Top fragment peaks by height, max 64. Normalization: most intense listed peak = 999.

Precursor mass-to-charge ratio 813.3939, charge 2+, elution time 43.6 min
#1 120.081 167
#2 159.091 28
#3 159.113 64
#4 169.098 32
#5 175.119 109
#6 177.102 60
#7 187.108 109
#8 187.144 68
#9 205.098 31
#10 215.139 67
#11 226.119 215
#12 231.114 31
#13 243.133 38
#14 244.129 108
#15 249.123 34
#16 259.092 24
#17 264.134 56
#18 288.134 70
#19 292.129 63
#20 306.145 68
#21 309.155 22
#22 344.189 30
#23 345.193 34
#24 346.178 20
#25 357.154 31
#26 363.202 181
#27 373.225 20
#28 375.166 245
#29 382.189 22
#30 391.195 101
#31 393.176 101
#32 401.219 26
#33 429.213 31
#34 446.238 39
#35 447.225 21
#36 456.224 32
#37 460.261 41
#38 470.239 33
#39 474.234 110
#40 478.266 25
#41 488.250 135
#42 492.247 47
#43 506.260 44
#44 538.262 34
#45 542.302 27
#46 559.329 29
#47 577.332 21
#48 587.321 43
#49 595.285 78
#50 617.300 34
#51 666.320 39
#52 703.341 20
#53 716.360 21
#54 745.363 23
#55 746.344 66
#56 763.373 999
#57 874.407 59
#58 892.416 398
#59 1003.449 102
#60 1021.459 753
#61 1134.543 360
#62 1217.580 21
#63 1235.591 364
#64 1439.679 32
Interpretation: VSGFTIEEPAGFSER 99%
PTMs: none | Formula: C72H108N18O25 | Monoisotopic mass: 1624.7733 Da | Error: -0.0 ppm | Matched intensity: 84% | Backbone bonds with an ion: 12 of 14 | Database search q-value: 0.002 | Measured neutral mass: 1624.773 Da | Termini: one end was not made by the enzyme | Residues the ladder does not order: V1-S2, S13-E14
Explained peaks:
#1 120.081 167 imm. F
#2 159.091 28 unknown
#3 159.113 64 a2
#4 169.098 32 b2-H2O
#5 175.119 109 y1
#6 177.102 60 internal GF-CO
#7 187.108 109 b2
#8 187.144 68 internal TI-CO
#9 205.098 31 internal GF
#10 215.139 67 internal TI
#11 226.119 215 b3-H2O
#12 231.114 31 internal FT-H2O
#13 243.133 38 internal IE
#14 244.129 108 b3
#15 249.123 34 internal FT
#16 259.092 24 internal EE
#17 264.134 56 unknown
#18 288.134 70 internal GFT-H2O
#19 292.129 63 internal SGF
#20 306.145 68 internal GFT
#21 309.155 22 unknown
#22 344.189 30 unknown
#23 345.193 34 unknown
#24 346.178 20 unknown
#25 357.154 31 unknown
#26 363.202 181 a4
#27 373.225 20 unknown
#28 375.166 245 unknown
#29 382.189 22 y7++
#30 391.195 101 b4
#31 393.176 101 internal SGFT
#32 401.219 26 unknown
#33 429.213 31 unknown
#34 446.238 39 unknown
#35 447.225 21 unknown
#36 456.224 32 unknown
#37 460.261 41 unknown
#38 470.239 33 unknown
#39 474.234 110 b5-H2O
#40 478.266 25 unknown
#41 488.250 135 unknown
#42 492.247 47 b5
#43 506.260 44 unknown
#44 538.262 34 y4
#45 542.302 27 unknown
#46 559.329 29 unknown
#47 577.332 21 unknown
#48 587.321 43 b6-H2O
#49 595.285 78 y5
#50 617.300 34 unknown
#51 666.320 39 y6
#52 703.341 20 unknown
#53 716.360 21 b7-H2O
#54 745.363 23 y7-H2O
#55 746.344 66 y7-NH3
#56 763.373 999 y7
#57 874.407 59 y8-H2O
#58 892.416 398 y8
#59 1003.449 102 y9-H2O
#60 1021.459 753 y9
#61 1134.543 360 y10
#62 1217.580 21 b12-H2O
#63 1235.591 364 b12
#64 1439.679 32 y13

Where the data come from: The protease used was trypsin. Mass spectrometer: Q Exactive. Fragmentation method: HCD.